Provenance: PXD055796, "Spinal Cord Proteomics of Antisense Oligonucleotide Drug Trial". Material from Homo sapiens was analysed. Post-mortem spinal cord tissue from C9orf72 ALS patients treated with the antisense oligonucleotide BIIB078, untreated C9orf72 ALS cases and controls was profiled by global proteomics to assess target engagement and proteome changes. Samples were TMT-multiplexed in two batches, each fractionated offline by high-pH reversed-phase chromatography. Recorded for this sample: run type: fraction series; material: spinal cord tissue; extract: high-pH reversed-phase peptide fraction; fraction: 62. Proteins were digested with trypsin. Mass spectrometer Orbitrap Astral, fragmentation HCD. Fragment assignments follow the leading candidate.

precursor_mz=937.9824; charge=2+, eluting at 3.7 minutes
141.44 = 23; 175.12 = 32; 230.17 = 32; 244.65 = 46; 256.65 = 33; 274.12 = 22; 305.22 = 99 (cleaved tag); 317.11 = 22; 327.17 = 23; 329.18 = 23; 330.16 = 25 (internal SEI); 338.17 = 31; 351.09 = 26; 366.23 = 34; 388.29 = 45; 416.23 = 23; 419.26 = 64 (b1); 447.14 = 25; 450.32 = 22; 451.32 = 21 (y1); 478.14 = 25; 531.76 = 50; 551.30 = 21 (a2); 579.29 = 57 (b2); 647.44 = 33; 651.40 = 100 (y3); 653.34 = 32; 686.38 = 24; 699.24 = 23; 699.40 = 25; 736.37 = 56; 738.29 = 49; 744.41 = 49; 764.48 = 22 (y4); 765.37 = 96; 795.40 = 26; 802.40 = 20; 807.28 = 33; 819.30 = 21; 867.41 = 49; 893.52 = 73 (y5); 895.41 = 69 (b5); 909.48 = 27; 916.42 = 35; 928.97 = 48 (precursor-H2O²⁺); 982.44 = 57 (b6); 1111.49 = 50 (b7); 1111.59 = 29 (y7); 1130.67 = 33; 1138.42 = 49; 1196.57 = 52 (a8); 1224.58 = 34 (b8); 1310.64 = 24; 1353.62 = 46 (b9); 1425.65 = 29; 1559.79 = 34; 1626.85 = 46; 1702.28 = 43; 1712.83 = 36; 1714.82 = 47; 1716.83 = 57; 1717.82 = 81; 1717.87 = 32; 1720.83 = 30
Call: [+304.2071]-NC[+57.0215]GQMSEIEAK[+304.2071] (99%)
PTMs: a TMTpro tag on the N-terminus, carbamidomethylation on C2 and a TMTpro tag on K11; Formula: C65[13C]14H133N17[15N]4O26S2; Monoisotopic mass: 1873.9523 Da; Precursor error: -1.1 ppm; Share of listed intensity explained: 34%; Backbone bonds with an ion: 9 of 10; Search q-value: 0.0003; Source protein: Talin-1 (TLN1, Q9Y490); Location: 285-295; Organism: Homo sapiens; Neutral mass: 1873.950 Da; Order not fixed by the main ion series: G3-Q4